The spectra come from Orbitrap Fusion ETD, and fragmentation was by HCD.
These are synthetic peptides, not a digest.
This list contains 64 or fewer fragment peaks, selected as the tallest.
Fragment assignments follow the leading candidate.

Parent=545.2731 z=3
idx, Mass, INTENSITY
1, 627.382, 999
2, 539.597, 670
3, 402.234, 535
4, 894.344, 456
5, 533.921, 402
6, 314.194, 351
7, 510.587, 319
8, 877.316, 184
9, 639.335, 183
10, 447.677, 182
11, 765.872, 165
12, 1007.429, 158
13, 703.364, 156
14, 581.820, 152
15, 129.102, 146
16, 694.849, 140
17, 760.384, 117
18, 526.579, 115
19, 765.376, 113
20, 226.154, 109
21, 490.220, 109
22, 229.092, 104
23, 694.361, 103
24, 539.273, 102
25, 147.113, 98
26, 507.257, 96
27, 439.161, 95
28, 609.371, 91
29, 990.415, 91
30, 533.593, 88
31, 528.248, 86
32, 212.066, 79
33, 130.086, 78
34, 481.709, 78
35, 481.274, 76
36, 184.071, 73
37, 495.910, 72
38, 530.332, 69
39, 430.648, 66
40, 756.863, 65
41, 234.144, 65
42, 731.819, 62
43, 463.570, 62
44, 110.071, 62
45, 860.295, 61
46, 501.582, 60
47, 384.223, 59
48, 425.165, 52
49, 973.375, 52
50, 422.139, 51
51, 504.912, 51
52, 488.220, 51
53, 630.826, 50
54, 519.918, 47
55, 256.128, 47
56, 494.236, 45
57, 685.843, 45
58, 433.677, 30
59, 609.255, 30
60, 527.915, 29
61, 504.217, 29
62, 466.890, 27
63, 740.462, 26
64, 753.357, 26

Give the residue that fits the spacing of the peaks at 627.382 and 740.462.
It works out to 113.080, which fits leucine or isoleucine (L/I) (residue mass 113.084).

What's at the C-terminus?
That is lysine (K).

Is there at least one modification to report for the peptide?
No, there is none to report.

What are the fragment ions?
immonium H: 110.071
y1-H2O: 129.102
y1-NH3: 130.086
y1: 147.113
b2-NH3: 212.066
int. PK: 226.154
b2: 229.092
y2: 234.144
int. PAS: 256.128
y6++: 314.194
y4-H2O: 384.223
y4: 402.234
b8-NH3++: 439.161
b8++: 447.677
int. PKPAS: 481.274
b9++: 504.217
y14+++: 507.257
y5: 530.332
precursor-H2O+++: 539.273
precursor-NH3+++: 539.597
y11++: 581.820
y6-H2O: 609.371
y6: 627.382
y12-NH3++: 630.826
y12++: 639.335
y13-H2O++: 694.361
y13-NH3++: 694.849
y13++: 703.364
y7: 740.462
y14++: 760.384
b8-NH3: 877.316
b8: 894.344
b9: 1007.429

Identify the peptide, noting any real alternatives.
NNQDHNGNIPKPASK
Confidence: 99%
Competing matches: none